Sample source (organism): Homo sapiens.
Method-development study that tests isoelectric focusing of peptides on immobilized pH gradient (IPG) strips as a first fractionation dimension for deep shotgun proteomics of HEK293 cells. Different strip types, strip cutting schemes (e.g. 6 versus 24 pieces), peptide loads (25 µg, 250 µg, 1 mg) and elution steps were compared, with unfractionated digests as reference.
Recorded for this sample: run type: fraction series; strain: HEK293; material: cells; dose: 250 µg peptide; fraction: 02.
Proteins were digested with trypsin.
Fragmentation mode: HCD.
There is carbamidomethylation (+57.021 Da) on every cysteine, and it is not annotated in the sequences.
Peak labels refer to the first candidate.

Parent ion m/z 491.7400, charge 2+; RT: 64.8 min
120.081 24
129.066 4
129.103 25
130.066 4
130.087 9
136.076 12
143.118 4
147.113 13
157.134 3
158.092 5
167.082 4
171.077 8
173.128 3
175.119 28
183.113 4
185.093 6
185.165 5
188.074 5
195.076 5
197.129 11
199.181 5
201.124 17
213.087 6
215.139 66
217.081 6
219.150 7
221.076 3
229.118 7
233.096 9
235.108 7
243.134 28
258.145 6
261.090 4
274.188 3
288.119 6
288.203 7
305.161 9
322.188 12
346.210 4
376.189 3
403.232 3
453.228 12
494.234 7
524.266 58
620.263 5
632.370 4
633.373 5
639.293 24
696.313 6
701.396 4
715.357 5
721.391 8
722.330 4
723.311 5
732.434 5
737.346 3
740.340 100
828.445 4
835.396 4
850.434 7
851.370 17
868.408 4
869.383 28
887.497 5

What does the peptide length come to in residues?
8 residues long.

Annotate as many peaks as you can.
740.34 (y6), 215.14 (a2), 524.27 (y4), 175.12 (y1), 243.13 (b2), 869.38 (y7), 639.29 (y5), 120.08 (Imm-F), 851.37 (y7-H2O), 453.23 (y3), 322.19 (y2), 305.16 (y2-NH3), 217.08 (int TD), 288.12 (int TDA), 158.09 (y1-NH3), 723.31 (y6-NH3), 722.33 (y6-H2O)

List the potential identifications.
LETDAMFR - 0.90

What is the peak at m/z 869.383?
That's y7 at m/z 869.383, in other words the last 7 residues (ETDAMFR), charge 1+.

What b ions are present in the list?
b2.